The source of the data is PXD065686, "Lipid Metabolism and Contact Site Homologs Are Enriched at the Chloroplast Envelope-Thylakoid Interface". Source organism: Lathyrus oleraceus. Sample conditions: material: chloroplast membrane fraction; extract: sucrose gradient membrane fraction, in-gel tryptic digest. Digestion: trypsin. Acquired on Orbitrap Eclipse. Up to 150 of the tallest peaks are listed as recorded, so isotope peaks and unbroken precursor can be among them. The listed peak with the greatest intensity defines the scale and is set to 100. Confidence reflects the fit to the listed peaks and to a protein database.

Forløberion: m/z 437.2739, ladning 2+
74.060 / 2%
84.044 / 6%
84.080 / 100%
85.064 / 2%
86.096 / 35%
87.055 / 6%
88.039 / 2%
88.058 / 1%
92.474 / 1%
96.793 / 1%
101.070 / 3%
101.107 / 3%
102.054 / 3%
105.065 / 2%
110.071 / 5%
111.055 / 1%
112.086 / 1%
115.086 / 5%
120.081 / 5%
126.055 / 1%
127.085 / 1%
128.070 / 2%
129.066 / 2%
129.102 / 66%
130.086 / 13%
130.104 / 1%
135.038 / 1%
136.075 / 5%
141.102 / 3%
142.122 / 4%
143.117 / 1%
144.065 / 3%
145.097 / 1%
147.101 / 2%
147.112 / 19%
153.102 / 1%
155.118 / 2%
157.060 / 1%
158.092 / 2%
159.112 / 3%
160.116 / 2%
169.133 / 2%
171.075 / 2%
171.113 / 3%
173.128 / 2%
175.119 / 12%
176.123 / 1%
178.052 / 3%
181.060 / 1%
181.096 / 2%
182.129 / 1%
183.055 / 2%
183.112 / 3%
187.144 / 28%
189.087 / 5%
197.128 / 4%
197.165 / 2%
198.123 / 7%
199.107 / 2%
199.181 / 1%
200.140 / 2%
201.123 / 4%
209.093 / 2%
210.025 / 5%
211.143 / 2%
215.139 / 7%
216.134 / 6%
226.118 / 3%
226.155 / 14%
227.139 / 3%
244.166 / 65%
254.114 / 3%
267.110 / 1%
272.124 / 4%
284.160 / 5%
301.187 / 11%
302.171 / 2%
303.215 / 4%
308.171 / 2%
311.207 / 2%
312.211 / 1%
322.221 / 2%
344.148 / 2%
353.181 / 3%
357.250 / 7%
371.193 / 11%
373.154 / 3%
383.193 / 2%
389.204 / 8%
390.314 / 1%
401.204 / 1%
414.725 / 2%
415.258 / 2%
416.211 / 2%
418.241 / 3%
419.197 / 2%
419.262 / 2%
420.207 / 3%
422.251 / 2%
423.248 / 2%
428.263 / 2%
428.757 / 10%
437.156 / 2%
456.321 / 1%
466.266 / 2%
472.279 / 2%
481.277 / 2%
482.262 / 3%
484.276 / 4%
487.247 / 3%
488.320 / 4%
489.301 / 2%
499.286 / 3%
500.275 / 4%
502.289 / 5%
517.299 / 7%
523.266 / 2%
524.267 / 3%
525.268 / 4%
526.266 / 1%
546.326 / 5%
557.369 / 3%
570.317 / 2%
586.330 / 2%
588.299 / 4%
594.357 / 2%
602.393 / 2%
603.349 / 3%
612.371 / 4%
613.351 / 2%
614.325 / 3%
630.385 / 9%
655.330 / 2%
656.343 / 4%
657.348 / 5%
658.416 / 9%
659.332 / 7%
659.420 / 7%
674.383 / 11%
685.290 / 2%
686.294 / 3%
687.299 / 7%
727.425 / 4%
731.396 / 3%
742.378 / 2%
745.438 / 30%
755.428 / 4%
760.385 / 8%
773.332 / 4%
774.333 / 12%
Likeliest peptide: KSTTVLPK
Estimated probability: 99%
Calculated monoisotopic mass: 872.5331 Da; Precursor error: +0.1 ppm; Bonds covered: 7 of 7; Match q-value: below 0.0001; Protein match: Peptidoglycan binding-like domain-containing protein (KIW84_063795, A0A9D4WB05); Protein's organism: Pisum sativum; Observed mass: 872.533 Da; Residues the ladder does not order: none
Peaks accounted for: y1 = 147.112, y2 = 244.166, y3 = 357.250, y4 = 456.321, y5 = 557.369, y6 = 658.416, y7 = 745.438, b2 = 216.134, b5 = 517.299, b6 = 630.385, b7 = 727.425, y1-H2O = 129.102, y1-NH3 = 130.086, y2-H2O = 226.155, y2-NH3 = 227.139, b2-H2O = 198.123, b2-NH3 = 199.107, b4-NH3 = 401.204, b5-H2O = 499.286, b5-NH3 = 500.275, b6-H2O = 612.371, b6-NH3 = 613.351, a1 = 101.107, a5 = 489.301, precursor-H2O 2+ = 428.263, precursor-NH3 2+ = 428.757, int TTV-H2O = 284.160, int TTV = 302.171, int STTV = 389.204, int TTVL = 415.258, imm. T = 74.060, imm. K-NH3 = 84.080, imm. L/I = 86.096, y1-H2O M+1 = 130.104, y6 M+1 = 659.420